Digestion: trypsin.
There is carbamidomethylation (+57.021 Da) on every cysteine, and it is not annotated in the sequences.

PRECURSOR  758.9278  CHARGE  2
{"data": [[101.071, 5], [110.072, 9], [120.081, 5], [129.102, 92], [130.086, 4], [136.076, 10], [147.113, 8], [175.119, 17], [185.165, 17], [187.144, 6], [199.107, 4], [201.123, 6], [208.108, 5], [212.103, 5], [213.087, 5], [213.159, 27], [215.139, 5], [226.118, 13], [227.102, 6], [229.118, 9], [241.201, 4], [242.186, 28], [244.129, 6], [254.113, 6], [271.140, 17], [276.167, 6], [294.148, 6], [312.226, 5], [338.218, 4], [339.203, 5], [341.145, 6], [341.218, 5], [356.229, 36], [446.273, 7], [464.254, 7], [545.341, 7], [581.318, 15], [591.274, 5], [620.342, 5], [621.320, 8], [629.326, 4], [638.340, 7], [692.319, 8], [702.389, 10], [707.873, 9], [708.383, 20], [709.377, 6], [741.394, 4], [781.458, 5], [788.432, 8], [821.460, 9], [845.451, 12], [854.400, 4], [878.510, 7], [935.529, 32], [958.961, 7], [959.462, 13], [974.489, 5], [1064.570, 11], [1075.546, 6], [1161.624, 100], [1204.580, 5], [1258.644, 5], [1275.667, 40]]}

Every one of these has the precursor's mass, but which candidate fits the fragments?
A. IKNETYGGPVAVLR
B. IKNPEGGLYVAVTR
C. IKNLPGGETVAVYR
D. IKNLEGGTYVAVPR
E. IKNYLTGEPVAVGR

Answer: B
Matches (b and y ions) = 8 for A, 14 for B, 8 for C, 8 for D and 8 for E.

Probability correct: 99%
Marked peaks: {"Y immonium": 136.08, "y1": 175.12, "PE-CO internal": 199.11, "VT internal": 201.12, "NP internal": 212.10, "PE internal": 227.10, "b2": 242.19, "y2": 276.17, "b3-H2O": 338.22, "b3-NH3": 339.20, "NPE internal": 341.15, "b3": 356.23, "y4": 446.27, "y5": 545.34, "y11(2+)": 581.32, "y12-H2O(2+)": 629.33, "y12(2+)": 638.34, "y13(2+)": 702.39, "y8": 878.51, "y9": 935.53, "y10": 1064.57, "y11": 1161.62, "y12-NH3": 1258.64, "y12": 1275.67}
Probable second peptide in the scan: VLVETEGPAGVAVM[+15.9949]K/2 at m/z 758.41, with y1 147.11, b2 213.16, y2 294.15, b3 312.23, y4 464.25, y6 620.34, y8 788.43, y9 845.45, y11 1075.55